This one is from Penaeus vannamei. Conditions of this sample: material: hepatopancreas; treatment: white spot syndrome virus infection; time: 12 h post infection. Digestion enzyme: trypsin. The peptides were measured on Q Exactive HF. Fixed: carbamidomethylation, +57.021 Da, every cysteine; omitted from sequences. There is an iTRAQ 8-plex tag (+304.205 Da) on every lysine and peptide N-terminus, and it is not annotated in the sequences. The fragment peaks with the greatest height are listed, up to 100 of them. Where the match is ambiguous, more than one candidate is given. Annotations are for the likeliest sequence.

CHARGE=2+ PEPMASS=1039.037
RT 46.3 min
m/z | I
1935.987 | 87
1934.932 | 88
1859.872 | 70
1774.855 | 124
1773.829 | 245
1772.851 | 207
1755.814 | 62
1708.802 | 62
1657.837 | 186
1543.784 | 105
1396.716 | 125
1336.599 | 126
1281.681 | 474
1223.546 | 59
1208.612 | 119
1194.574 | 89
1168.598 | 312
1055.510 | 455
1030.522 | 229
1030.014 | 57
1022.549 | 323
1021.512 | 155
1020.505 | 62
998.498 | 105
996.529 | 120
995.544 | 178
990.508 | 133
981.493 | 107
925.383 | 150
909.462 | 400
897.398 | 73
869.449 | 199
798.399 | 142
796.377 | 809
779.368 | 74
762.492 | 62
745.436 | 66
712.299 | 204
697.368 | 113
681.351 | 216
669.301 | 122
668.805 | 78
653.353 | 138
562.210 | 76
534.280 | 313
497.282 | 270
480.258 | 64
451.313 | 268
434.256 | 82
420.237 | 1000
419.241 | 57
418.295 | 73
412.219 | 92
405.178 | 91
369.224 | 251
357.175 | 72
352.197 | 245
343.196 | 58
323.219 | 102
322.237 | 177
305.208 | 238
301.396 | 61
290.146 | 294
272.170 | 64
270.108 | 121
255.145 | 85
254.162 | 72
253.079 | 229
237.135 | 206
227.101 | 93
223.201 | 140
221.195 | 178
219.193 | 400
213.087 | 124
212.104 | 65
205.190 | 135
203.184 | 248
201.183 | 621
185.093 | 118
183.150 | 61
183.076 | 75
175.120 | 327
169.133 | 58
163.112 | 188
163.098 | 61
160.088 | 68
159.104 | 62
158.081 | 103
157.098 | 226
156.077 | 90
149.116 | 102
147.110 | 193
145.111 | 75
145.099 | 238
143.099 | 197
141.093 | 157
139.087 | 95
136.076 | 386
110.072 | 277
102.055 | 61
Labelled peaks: 272.170 is y2 | 369.224 is y3 | 497.282 is y4 | 697.368 is y6 | 798.399 is y7 | 869.449 is y8 | 998.498 is y9 | 1055.510 is y10 | 1168.598 is y11 | 1281.681 is y12 | 1396.716 is y13 | 1543.784 is y14 | 1657.837 is y15 | 420.237 is b1 | 534.280 is b2 | 681.351 is b3 | 796.377 is b4 | 909.462 is b5 | 1022.549 is b6 | 1208.612 is b8 | 1708.802 is b13 | 981.493 is b15++ | 254.162 is y2-H2O | 255.145 is y2-NH3 | 352.197 is y3-NH3 | 480.258 is y4-NH3 | 653.353 is a3 | 1030.014 is p-H2O++ | 1030.522 is p-NH3++ | 102.055 is immonium E
Best candidate: DNFDLLGEATAEQPRP
Conf.: 0.90
Modified residues: only the fixed ones
Theoretical neutral mass: 2076.0431 Da
Intensity explained: 41%
Backbone bonds with an ion: 14 of 15
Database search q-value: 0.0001
From protein: RING-type domain-containing protein (C7M84_008865, A0A3R7M4L1)
Residues: 113-128
Measured neutral mass: 2076.059 Da
Peptide ends: one end was not made by the enzyme